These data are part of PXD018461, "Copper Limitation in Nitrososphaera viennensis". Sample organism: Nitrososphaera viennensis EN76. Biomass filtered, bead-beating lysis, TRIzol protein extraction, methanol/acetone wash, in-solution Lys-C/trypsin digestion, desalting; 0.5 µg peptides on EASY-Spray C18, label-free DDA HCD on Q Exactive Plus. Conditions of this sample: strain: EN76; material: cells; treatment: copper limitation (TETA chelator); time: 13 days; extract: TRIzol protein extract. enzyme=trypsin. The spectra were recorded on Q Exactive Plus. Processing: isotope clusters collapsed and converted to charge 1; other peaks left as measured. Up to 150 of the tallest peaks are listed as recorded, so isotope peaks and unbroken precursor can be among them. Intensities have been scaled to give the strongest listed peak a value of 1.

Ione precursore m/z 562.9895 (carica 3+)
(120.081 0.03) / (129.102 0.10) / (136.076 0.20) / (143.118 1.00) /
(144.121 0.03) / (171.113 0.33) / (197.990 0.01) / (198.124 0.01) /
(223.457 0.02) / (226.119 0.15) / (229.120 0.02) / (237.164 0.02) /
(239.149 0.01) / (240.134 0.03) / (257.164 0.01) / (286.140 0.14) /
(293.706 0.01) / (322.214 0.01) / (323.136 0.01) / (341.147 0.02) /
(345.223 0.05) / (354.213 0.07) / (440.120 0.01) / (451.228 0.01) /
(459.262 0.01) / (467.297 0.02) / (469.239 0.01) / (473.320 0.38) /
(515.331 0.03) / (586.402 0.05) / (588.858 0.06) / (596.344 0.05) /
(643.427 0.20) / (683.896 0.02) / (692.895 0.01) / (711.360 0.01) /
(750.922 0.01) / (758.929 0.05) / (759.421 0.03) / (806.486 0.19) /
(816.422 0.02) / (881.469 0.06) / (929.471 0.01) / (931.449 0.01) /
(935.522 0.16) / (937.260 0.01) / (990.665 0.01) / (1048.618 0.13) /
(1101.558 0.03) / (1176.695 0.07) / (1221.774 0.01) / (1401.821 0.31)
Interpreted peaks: y4 (473.32) | y4++ (237.16) | y5 +I (586.40) | y5++ (293.71) | y6 +G (643.43) | y6++ (322.21) | y7 +Y (806.49) | y8 +E (935.52) | y9 +L (1048.62) | y10 +K (1176.70) | y10++ (588.86) | y12 +PQ (1401.82) | y13++ +D (758.93) | b2 +GI (171.11) | b3 +D (286.14) | b8 (881.47) | b10 +YG (1101.56) | y1-H2O (129.10) | y8-H2O++ (459.26) | y12-NH3++ (692.90) | a2 (143.12) | int. PQ-CO (198.12) | int. PQ (226.12) | int. ID (229.12) | int. DPQ (341.15) | int. PQK (354.21) | int. PQKL (467.30) | int. DPQK (469.24) | int. PQKLE (596.34) | immonium Y (136.08) | a2 isotope (144.12)
Candidate: GIDPQKLEYGIGIRK (0.99)
Modifications: none; Matched intensity: 91%; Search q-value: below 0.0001; Neutral mass: 1685.947 Da; Stretches of unproven order: G1-I2, P4-Q5, G12-K15